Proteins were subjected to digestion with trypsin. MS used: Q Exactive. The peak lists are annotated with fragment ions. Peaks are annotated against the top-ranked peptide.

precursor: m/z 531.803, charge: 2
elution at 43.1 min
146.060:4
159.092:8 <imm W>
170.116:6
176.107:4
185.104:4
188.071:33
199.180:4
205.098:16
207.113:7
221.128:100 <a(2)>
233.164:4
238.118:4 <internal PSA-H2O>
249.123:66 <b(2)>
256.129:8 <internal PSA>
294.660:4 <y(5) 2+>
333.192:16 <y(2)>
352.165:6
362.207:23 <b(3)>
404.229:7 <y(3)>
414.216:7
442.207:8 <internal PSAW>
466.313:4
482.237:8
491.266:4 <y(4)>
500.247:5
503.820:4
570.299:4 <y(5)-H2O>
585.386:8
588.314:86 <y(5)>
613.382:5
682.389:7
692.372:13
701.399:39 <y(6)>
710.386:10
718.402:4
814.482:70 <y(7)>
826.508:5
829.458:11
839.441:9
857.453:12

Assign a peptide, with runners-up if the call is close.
{"TFLLPSAWK": "confident"}

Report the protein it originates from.
T17B22.17 protein (PWO1, Q9M9N3), residues 596 to 604; number of other genes with the same peptide: 3.